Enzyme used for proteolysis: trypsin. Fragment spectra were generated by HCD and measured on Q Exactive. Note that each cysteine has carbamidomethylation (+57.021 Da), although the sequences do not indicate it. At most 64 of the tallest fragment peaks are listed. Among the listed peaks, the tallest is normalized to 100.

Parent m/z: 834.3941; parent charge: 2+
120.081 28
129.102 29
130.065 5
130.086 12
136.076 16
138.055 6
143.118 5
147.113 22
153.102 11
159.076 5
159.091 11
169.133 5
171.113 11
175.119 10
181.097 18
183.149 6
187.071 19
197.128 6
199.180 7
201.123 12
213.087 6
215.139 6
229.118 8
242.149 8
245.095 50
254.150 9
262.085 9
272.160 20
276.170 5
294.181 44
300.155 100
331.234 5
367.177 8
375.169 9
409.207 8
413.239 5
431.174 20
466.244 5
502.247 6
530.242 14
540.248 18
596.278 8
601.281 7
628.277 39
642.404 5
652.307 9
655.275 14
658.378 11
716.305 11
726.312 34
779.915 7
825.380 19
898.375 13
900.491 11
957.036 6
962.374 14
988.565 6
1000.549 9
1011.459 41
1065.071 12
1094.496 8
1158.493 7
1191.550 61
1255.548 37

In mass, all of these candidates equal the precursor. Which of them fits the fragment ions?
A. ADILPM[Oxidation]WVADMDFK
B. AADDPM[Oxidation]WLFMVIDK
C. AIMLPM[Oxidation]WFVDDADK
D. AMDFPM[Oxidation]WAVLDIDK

Answer: A
b and y ion matches: 14 for A, 1 for B, 1 for C and 1 for D.

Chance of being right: 0.99
Fragment annotation: y1 (147.113) | y2 (294.181) | y3 (409.207) | y4 (540.248) | y5 (655.275) | y6 (726.312) | y7 (825.380) | y8 (1011.459) | y9 (1158.493) | y10 (1255.548) | y10++ (628.277) | b2 (187.071) | b3 (300.155) | b4 (413.239) | y1-H2O (129.102) | y1-NH3 (130.086) | y2-H2O (276.170) | y9-CH4SO (1094.496) | y10-CH4SO (1191.550) | y10-CH4SO++ (596.278) | a2 (159.076) | a3 (272.160) | int(VA-CO) (143.118) | int(VA) (171.113) | int(DI-CO) (201.123) | int(DI) (229.118) | int(PM[Oxidation]) (245.095) | int(PM[Oxidation]W) (431.174) | int(PM[Oxidation]WV) (530.242) | int(PM[Oxidation]WVA) (601.281) | int(PM[Oxidation]WVAD) (716.305) | imm(F) (120.081) | imm(W) (159.091)